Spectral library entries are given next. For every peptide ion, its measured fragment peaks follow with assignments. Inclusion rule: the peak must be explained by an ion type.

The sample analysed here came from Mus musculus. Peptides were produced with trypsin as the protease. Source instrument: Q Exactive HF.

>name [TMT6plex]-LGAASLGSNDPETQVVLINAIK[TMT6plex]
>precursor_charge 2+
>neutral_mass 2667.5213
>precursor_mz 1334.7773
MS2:
227.1029 12 (internal PE) | 230.1142 6 (internal TQ) | 230.1705 100 (tag ion) | 310.1399 11 (internal PET-H2O) | 315.2597 15 (a1) | 328.1502 8 (internal PET)
343.2545 22 (b1) | 376.2762 63 (y1) | 400.2763 19 (b2) | 443.3185 16 (a3) | 456.2096 13 (internal PETQ) | 471.3136 39 (b3)
489.3606 21 (y2) | 514.3563 9 (a4) | 542.3508 35 (b4) | 555.2781 12 (internal PETQV) | 560.3981 19 (y3) | 601.3885 10 (a5)
611.3722 10 (b5-H2O) | 629.3829 42 (b5) | 654.3453 5 (internal PETQVV) | 657.4138 5 (y4-NH3) | 674.4407 29 (y4) | 714.4724 12 (a6)
724.4573 6 (b6-H2O) | 742.4677 19 (b6) | 787.5248 16 (y5) | 799.4899 15 (b7) | 858.5264 5 (a8) | 886.5213 8 (b8)
900.6100 15 (y6) | 999.6787 10 (y7) | 1000.5638 12 (b9) | 1098.5748 6 (b10-NH3) | 1115.5916 59 (b10)
Estimated confidence: high, 99%

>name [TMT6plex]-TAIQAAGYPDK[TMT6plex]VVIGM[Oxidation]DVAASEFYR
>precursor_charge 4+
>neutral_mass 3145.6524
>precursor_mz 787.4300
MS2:
101.0716 25 (immonium Q) | 120.0812 24 (immonium F) | 136.0760 94 (immonium Y) | 158.0926 10 (y1-NH3) | 175.1192 25 (y1) | 230.1705 100 (tag ion)
331.2183 13 (b1) | 402.2553 40 (b2) | 485.2509 12 (y3) | 515.3400 47 (b3) | 570.3433 13 (internal PDK[TMT6plex]) | 643.3989 44 (b4)
669.4164 19 (internal PDK[TMT6plex]V) | 701.3258 11 (y5) | 714.4288 46 (b5) | 768.4832 19 (internal PDK[TMT6plex]VV) | 772.3634 22 (y6) | 785.4741 19 (b6)
837.4854 10 (b12(2+)) | 842.4954 49 (b7) | 843.4042 56 (y7) | 887.0236 11 (b13(2+)) | 942.4701 19 (y8) | 1005.5618 10 (b8)
1197.5549 13 (y11-CH4SO)
Estimated confidence: fairly high, 90%